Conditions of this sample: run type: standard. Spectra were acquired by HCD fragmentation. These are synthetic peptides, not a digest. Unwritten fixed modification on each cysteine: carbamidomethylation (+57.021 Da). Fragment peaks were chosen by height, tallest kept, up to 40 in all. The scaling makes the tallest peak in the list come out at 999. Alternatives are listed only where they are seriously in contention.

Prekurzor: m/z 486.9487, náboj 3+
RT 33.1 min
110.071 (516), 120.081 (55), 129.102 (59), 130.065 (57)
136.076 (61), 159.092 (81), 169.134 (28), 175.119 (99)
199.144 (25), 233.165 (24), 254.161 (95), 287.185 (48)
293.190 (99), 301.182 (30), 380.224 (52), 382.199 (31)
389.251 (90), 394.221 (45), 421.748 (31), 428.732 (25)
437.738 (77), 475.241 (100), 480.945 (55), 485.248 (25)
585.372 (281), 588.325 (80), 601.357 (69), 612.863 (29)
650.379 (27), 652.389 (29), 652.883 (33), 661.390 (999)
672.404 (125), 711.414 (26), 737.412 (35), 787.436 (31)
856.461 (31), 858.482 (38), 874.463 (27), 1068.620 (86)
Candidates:
  HPRPIWSPVTIR (99%)
Modifications: none
Chemical formula: C68H107N21O15
Precursor error: -0.9 ppm
Explained intensity: 81%
Annotation:
110.071,Imm-H
159.092,Imm-W
175.119,y1
254.161,PR internal
293.190,y5 2+
301.182,b5 2+
389.251,y3
394.221,b6 2+
428.732,b7-H2O 2+
437.738,b7 2+
480.945,p-H2O 3+
585.372,y5
601.357,b5
612.863,y10 2+
650.379,PRPIW internal
652.389,y11-H2O 2+
652.883,y11-NH3 2+
661.390,y11 2+
672.404,y6
737.412,PRPIWS internal
787.436,b6
856.461,b7-H2O
858.482,y7
874.463,b7
1068.620,y9